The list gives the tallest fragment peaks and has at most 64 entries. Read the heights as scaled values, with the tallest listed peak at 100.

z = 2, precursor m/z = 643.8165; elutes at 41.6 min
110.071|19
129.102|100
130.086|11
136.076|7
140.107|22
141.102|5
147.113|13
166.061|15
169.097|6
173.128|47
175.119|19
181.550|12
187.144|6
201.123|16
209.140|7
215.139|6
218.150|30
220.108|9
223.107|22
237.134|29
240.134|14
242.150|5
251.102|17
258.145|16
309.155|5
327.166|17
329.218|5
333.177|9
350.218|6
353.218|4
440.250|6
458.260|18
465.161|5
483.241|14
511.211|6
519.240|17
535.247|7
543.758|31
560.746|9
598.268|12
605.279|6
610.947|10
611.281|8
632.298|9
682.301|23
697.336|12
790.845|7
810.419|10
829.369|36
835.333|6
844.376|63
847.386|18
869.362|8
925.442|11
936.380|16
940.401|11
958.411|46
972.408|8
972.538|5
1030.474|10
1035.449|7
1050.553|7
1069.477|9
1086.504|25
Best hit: SLKEFYGEDAK 99%
Elemental formula: C58H87N13O20 | Precursor error: -0.5 ppm | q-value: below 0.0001 | Source protein: Aldehyde dehydrogenase, dimeric NADP-preferring (ALDH3A1, P30838) | Location: 267-277
Marked peaks:
129.102 y1-18
130.086 y1-17
136.076 immonium Y
147.113 y1
173.128 a2
201.123 b2
218.150 y2
329.218 b3
333.177 y3
440.250 b4-18
458.260 b4
465.161 internal-YGED
519.240 y5
535.247 b9^2+
543.758 y9^2+
682.301 y6
829.369 y7
940.401 y8-18
958.411 y8
1069.477 b9
1086.504 y9

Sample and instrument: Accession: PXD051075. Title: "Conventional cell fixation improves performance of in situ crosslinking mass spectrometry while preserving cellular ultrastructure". The study's record names Escherichia coli and Homo sapiens. Cleaved with trypsin. Acquisition details: instrument Orbitrap Eclipse, fragmentation HCD.